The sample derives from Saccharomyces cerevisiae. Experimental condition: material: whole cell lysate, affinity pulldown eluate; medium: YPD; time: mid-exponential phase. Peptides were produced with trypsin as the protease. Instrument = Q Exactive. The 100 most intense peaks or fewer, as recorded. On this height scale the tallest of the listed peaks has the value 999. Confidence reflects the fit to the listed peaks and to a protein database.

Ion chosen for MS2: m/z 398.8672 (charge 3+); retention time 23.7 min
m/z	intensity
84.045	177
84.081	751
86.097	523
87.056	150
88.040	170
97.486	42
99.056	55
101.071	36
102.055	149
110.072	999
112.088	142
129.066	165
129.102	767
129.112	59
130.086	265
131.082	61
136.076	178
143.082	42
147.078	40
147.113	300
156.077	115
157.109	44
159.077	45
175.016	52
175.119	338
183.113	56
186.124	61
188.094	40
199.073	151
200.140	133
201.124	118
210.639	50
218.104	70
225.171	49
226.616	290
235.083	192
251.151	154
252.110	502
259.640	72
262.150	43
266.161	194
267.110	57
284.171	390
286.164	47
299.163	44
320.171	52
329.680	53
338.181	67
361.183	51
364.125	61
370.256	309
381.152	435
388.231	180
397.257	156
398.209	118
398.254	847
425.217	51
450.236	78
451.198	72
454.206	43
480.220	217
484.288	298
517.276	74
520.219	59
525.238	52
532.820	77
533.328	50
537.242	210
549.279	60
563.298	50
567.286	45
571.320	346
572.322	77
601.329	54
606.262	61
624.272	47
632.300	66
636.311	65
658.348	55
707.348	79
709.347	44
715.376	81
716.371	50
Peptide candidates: {"NHEVGSSSLHK": 0.99}
Theoretical neutral mass: 1193.5789 Da; Mass error: +0.7 ppm; Explained intensity: 62%; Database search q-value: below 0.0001; From protein: Sterol esterase 1 (YEH1, Q07804); Observed mass: 1193.580 Da; Residues the ladder does not order: N1-H2
Assignments:
y1: 147.11
y2: 284.17
y3: 397.26
y4: 484.29
y5: 571.32
y5^2: 286.16
y6: 658.35
y6^2: 329.68
y7: 715.38
b2: 252.11
b3: 381.15
b4: 480.22
b5: 537.24
b6: 624.27
y1-H2O: 129.10
y1-NH3: 130.09
y2-H2O: 266.16
b2-NH3: 235.08
b3-NH3: 364.13
b5-NH3: 520.22
b6-H2O: 606.26
a1: 87.06
internal SL-H2O: 183.11
internal SL: 201.12
internal LH: 251.15
internal HE: 267.11
internal SLH-H2O: 320.17
internal SLH: 338.18
internal SSLH: 425.22
imm(E-H2O): 84.05
imm(K-NH3): 84.08
imm(L/I): 86.10
imm(E): 102.06
imm(H): 110.07
y5 M+1: 572.32